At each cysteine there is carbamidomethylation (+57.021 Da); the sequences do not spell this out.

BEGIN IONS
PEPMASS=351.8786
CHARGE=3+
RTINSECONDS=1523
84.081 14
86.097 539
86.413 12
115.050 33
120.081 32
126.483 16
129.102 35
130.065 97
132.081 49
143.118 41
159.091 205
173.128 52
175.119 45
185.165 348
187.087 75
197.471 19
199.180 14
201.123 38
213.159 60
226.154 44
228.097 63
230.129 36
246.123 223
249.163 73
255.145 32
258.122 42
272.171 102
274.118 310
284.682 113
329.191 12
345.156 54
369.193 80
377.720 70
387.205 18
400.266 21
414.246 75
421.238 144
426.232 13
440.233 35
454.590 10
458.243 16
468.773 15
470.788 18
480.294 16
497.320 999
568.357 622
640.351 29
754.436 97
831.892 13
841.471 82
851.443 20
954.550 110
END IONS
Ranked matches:
  VLSWAPKPR, probability 99%
Modified residues: none; Formula: C50H80N14O11; Theoretical neutral mass: 1052.6131 Da; Precursor error: +0.8 ppm; Explained intensity: 87%; Cleavages seen: 8 of 8; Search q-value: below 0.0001; Protein match: FAD-binding domain-containing protein (SMACR_00905, A0A8S8ZLP1); Location: 123-131; Neutral mass: 1052.614 Da; Order not shown by the fragments: none
Fragment annotation: 497.32 y4, 568.36 y5, 86.10 immonium L/I, 185.17 a2, 274.12 internal SW, 246.12 internal SW-CO, 159.09 immonium W, 421.24 y7(2+), 284.68 y5(2+), 954.55 y8, 272.17 y2, 754.44 y6, 841.47 y7, 369.19 internal LSW-H2O, 249.16 y4(2+), 377.72 y6(2+), 213.16 b2, 345.16 internal SWA, 173.13 internal LS-CO, 175.12 y1, 226.15 internal PK, 258.12 internal WA, 201.12 internal LS, 230.13 internal WA-CO, 255.15 y2-NH3, 400.27 y3, 387.21 internal LSW, 458.24 internal LSWA, 480.29 y4-NH3, 468.77 y8-H2O(2+), 84.08 immonium K-NH3

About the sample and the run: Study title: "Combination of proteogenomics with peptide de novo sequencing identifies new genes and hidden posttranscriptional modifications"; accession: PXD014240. Species: Sordaria macrospora. Sample conditions: strain: R19027 (wild type); genotype: wild type; genome: PRJNA391581; material: mycelium; time: 7 days; medium: BMM liquid medium; method: trypsin digestion, pH 8. For digestion, trypsin was used.